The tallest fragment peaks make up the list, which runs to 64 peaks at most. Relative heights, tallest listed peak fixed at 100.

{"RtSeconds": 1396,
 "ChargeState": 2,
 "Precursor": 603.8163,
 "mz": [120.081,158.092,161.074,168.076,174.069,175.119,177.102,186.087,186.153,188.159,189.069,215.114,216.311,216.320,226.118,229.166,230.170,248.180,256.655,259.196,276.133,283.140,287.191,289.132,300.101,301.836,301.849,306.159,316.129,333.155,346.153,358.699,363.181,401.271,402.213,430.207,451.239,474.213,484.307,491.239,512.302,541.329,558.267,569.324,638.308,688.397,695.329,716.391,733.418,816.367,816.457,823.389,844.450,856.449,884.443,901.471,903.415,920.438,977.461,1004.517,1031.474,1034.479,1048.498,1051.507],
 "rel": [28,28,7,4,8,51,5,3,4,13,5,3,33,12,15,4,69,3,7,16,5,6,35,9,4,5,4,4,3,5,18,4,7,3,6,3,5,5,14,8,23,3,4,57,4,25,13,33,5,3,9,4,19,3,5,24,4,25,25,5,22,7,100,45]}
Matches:
1. (+229.16)-GPQGFQGMR [99%]
Mods: a TMT 6/10/11-plex tag on the N-terminus | Molecular formula: C49[13C]4H84N15[15N]O14S | Theoretical neutral mass: 1205.6178 Da | Protein: Type I collagen (A0A3G1ZIU1) | Protein positions: 133-141 | Precursor neutral mass: 1205.618 Da | Peptide ends: one end was not made by the enzyme | Residues whose order the peaks leave open: none
Fragment assignments:
- 175.119: y1
- 306.159: y2
- 363.181: y3
- 491.239: y4
- 638.308: y5
- 695.329: y6
- 823.389: y7
- 920.438: y8
- 287.191: b1
- 512.302: b3
- 569.324: b4
- 716.391: b5
- 844.450: b6
- 901.471: b7
- 158.092: y1-NH3
- 289.132: y2-NH3
- 346.153: y3-NH3
- 474.213: y4-NH3
- 903.415: y8-NH3
- 884.443: b7-NH3
- 259.196: a1
- 484.307: a3
- 541.329: a4
- 688.397: a5
- 816.457: a6
- 161.074: int. GM-CO
- 186.087: int. QG
- 189.069: int. GM
- 226.118: int. PQ
- 276.133: int. FQ
- 283.140: int. PQG
- 333.155: int. QGF
- 430.207: int. PQGF
- 558.267: int. PQGFQ
- 120.081: F immonium
- 230.170: whole tag

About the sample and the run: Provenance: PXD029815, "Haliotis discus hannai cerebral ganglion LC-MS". This one is from Haliotis discus hannai. Digested with trypsin. Tandem mass spectra were obtained on LTQ FT by means of HCD fragmentation.